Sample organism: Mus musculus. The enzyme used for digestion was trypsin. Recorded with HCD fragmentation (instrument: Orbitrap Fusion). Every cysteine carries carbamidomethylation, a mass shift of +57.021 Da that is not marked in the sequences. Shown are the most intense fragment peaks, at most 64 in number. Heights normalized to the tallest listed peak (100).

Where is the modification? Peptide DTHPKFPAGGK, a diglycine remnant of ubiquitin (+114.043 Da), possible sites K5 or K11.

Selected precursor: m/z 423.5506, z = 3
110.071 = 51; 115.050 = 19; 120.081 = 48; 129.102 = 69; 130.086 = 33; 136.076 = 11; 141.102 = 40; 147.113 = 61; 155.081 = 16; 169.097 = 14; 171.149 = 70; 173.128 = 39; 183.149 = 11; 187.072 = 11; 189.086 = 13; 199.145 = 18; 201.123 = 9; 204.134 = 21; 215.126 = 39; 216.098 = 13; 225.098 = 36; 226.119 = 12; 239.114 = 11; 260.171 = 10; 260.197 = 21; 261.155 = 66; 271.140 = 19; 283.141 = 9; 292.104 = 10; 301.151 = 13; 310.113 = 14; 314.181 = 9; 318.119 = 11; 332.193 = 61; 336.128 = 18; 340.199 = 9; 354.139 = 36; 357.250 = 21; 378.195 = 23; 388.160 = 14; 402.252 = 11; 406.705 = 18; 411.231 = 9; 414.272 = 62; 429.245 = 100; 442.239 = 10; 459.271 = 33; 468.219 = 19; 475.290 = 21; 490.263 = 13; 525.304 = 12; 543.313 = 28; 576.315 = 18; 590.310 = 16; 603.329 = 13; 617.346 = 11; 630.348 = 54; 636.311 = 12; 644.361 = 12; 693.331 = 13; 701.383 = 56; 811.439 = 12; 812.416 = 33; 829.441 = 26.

The site is K5: DTHPK[GG]FPAGGK. K5 accounts for y1 at 147.113, y4 at 332.193 and y5 at 429.245, which K11 cannot do.

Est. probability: 0.99
What each peak is:
110.071 imm(H)
120.081 imm(F)
129.102 y1-H2O
130.086 y1-NH3
147.113 y1
189.086 a2
204.134 y2
215.126 y5^2
226.119 int. PAG
261.155 y3
283.141 int. PAGG
314.181 y4-H2O
332.193 y4
336.128 b3-H2O
354.139 b3
429.245 y5
576.315 y6
693.331 b5